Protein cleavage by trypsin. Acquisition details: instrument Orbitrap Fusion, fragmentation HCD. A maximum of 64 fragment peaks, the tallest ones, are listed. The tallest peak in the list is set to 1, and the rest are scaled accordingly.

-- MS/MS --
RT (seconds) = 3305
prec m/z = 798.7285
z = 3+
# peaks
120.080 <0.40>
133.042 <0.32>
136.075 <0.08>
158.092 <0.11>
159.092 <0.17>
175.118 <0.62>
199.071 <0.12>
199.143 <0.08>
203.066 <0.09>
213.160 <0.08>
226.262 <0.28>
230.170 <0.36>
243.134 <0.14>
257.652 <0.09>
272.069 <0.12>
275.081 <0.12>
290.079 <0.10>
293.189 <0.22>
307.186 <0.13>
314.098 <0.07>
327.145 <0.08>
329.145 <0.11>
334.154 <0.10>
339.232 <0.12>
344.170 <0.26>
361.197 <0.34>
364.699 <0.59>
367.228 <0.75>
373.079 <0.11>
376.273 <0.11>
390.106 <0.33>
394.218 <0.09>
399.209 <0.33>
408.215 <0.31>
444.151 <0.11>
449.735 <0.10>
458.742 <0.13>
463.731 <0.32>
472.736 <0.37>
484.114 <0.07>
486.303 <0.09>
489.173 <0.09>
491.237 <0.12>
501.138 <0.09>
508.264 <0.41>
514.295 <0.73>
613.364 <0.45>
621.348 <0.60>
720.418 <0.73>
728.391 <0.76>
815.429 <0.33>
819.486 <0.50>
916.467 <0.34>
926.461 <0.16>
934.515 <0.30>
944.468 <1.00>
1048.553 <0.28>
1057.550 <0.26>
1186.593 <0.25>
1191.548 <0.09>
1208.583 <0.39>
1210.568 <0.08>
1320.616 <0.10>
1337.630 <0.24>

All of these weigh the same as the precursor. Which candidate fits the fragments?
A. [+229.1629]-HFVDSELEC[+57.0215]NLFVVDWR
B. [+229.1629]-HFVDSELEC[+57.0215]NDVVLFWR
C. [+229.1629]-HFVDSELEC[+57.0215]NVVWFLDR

B, which is [+229.1629]-HFVDSELEC[+57.0215]NDVVLFWR. Ion types: b and y; matched: 19 for A, 23 for B and 18 for C.

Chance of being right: 0.99
Fragment ions: 944.468 is b6+ | 728.391 is b4+ | 367.228 is b1+ | 720.418 is y5+ | 514.295 is b2+ | 175.118 is y1+ | 621.348 is y4+ | 364.699 is b4++ | 819.486 is y6+ | 613.364 is b3+ | 508.264 is y3+ | 120.080 is immonium F | 1208.583 is y9+ | 472.736 is b6++ | 230.170 is intact tag | 916.467 is a6+ | 361.197 is y2+ | 399.209 is b5-H2O++ | 390.106 is C[+57.0215]ND internal | 815.429 is b5+ | 133.042 is immonium C(cam) | 463.731 is b6-H2O++ | 408.215 is b5++ | 934.515 is y7+ | 1048.553 is y8+ | 1057.550 is b7+ | 344.170 is y2-NH3+ | 1186.593 is b8+ | 1337.630 is y10+ | 159.092 is immonium W | 926.461 is b6-H2O+ | 243.134 is EL internal | 307.186 is b3++ | 275.081 is C[+57.0215]N internal | 339.232 is a1+ | 272.069 is EC[+57.0215]-H2O internal | 491.237 is y3-NH3+ | 329.145 is NDV internal | 158.092 is y1-NH3+ | 334.154 is FW internal | 290.079 is EC[+57.0215] internal | 489.173 is C[+57.0215]NDV internal | 257.652 is b2++ | 203.066 is DS internal | 1191.548 is y9-NH3+ | 486.303 is a2+ | 199.143 is VV internal | 213.160 is VL internal